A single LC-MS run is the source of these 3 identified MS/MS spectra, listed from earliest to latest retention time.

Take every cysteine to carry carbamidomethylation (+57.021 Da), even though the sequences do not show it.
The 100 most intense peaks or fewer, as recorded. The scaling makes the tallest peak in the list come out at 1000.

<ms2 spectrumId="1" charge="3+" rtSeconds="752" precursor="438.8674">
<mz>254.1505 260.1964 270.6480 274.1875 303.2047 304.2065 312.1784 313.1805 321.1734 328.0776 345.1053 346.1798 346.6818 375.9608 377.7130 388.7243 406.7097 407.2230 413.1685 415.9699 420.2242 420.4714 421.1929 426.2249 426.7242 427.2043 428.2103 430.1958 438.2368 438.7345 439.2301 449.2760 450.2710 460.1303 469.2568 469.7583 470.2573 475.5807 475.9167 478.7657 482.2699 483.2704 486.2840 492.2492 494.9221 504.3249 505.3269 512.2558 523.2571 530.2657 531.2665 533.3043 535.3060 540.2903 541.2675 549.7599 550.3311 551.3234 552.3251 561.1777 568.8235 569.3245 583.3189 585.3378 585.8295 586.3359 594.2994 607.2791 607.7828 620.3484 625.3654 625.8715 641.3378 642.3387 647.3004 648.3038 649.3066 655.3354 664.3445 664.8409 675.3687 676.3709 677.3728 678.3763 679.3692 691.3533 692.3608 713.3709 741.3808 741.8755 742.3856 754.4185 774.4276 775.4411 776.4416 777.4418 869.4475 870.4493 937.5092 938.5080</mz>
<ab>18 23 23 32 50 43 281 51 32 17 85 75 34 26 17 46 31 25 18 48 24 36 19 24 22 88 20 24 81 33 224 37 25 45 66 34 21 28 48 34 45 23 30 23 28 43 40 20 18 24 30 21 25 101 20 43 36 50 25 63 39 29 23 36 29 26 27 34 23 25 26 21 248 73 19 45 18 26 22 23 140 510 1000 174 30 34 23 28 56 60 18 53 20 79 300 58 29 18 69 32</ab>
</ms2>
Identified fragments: 312.18 (y2), 427.20 (y3), 540.29 (y4), 270.65 (y4^2), 641.34 (y5), 321.17 (y5^2), 754.42 (y6), 377.71 (y6^2), 869.45 (y7), 492.25 (y8^2), 549.76 (y9^2), 607.28 (y10^2), 561.18 (b5), 523.26 (y4-NH3), 426.22 (y7-H2O^2), 345.11 (DDN internal), 460.13 (DDND internal), 313.18 (y2+i), 426.72 (y7-H2O^2+i), 428.21 (y3+i), 607.78 (y10^2+i), 642.34 (y5+i), 870.45 (y7+i)
Leading candidate: TDDNDITLDHR, probability 99%
Calculated monoisotopic mass: 1313.5848 Da
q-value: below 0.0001
Source protein: FHA domain/tetratricopeptide repeat protein (MXAN_5591, Q1D0U3)
Protein positions: 200-210

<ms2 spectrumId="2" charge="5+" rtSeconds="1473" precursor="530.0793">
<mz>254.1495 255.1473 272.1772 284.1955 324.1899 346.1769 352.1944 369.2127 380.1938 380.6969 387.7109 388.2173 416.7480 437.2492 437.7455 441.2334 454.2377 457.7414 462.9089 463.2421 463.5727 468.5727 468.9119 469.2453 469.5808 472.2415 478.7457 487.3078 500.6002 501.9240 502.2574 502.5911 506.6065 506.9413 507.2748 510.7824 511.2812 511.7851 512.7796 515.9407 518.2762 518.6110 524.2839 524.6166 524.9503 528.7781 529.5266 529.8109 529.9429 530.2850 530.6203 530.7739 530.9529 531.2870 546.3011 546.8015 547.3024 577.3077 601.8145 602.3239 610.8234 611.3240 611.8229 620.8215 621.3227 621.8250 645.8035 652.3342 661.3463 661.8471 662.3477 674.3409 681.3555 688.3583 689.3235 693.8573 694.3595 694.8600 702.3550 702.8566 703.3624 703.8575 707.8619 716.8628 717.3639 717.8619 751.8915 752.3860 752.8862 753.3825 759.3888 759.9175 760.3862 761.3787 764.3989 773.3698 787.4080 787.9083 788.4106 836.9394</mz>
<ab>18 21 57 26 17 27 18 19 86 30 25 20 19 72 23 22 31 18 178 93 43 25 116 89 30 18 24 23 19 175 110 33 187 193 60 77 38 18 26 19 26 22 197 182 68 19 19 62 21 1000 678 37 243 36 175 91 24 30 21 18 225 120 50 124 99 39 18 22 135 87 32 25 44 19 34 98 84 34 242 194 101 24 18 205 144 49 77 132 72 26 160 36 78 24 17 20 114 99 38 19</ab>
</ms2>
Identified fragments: 512.78 (y9^2), 577.31 (y10^2), 620.82 (y11^2), 702.36 (y12^2), 468.57 (y12^3), 751.89 (y13^2), 787.41 (y14^2), 836.94 (y15^2), 689.32 (b6), 478.75 (b9-H2O^2), 662.35 (p^4), 621.32 (y11^2+i), 621.83 (y11^2+2i), 702.86 (y12^2+i), 703.36 (y12^2+2i), 703.86 (y12^2+3i), 787.91 (y14^2+i), 788.41 (y14^2+2i)
Leading candidate: TCKELGIATVAVYSEADRSALHVR, probability 99%
Calculated monoisotopic mass: 2645.3595 Da
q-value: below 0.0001
Source protein: Propionyl-CoA carboxylase, alpha subunit (pccA, Q1DDA2)
Protein positions: 22-45

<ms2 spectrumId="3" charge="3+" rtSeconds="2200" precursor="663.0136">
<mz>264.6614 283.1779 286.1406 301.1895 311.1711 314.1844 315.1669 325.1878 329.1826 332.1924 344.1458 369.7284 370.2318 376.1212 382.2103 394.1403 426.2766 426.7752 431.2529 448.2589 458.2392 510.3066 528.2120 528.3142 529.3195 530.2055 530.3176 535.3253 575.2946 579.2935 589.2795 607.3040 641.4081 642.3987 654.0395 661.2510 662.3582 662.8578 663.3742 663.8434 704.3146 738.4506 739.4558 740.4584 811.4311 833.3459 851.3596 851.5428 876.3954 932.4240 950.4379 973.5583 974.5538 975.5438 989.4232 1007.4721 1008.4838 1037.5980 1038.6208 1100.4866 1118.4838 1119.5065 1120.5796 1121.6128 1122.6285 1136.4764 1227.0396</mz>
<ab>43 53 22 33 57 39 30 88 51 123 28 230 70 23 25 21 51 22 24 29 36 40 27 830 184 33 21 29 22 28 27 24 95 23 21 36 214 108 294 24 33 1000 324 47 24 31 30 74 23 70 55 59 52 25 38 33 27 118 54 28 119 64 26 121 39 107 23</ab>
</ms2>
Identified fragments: 332.19 (y3), 528.31 (y5), 264.66 (y5^2), 641.41 (y6), 738.45 (y7), 369.73 (y7^2), 851.54 (y8), 426.28 (y8^2), 1037.60 (y10), 329.18 (b4), 851.36 (b8), 950.44 (b9), 1136.48 (b11), 314.18 (y3-H2O), 315.17 (y3-NH3), 510.31 (y10-H2O^2), 311.17 (b4-H2O), 458.24 (b5-H2O), 589.28 (b6-H2O), 704.31 (b7-H2O), 833.35 (b8-H2O), 932.42 (b9-H2O), 1118.48 (b11-H2O), 301.19 (a4), 286.14 (EVG internal), 325.19 (PVQ internal), 344.15 (DEV internal), 382.21 (PVQG internal), 394.14 (FMD internal), 535.33 (PLPVQ internal), 370.23 (y7^2+i), 426.78 (y8^2+i), 529.32 (y5+i), 739.46 (y7+i), 740.46 (y7+2i)
Leading candidate: GGTLFMDEVGELPLPVQGK, probability 99%
Calculated monoisotopic mass: 1986.0132 Da
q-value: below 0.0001
Source protein: Sigma-54 dependent transcriptional regulator, Fis family (MXAN_4899, Q1D2R7)
Protein positions: 228-246

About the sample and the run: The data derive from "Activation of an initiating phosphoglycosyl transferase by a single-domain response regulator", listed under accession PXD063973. Origin (species): Myxococcus xanthus DK 1622. The sample: strain: DK1622 background; material: cells. Proteins were subjected to digestion with trypsin. The spectra come from Orbitrap Exploris 480, and fragmentation was by HCD.